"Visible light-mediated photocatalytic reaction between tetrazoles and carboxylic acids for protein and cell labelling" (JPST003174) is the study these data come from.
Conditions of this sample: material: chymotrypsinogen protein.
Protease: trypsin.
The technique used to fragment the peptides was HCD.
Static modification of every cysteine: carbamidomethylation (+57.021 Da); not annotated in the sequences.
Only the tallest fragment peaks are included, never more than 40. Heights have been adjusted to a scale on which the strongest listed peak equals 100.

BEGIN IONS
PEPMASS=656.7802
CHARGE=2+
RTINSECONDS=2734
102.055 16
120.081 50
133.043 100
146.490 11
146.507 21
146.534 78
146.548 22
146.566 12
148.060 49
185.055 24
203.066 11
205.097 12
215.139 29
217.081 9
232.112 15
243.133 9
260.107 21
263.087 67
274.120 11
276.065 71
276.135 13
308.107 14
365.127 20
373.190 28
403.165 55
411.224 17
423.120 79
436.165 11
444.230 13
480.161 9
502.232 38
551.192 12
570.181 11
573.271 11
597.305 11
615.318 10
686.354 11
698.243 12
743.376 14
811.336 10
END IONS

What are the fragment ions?
mz,ion
102.06,a1
120.08,F immonium
133.04,C(cam) immonium
148.06,y1
205.10,internal-GF
215.14,a2
232.11,internal-CV-CO
243.13,b2
260.11,internal-CV
263.09,y2
274.12,internal-IC
276.07,internal-CD
276.14,internal-AGF
308.11,internal-FC
365.13,internal-GFC
373.19,internal-ICV
403.17,b3
423.12,y3
436.17,internal-AGFC
444.23,internal-CVLA
502.23,b4
570.18,y4
597.31,b5-H2O
615.32,b5
686.35,b6
698.24,y6
743.38,b7
811.34,y7

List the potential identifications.
EICVLAGFCDE
Match probability: 99%

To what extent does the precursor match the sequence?
The calculated value is m/z 656.7810, and the resulting error is -1.3 ppm.

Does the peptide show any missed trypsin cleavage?
No missed cleavages.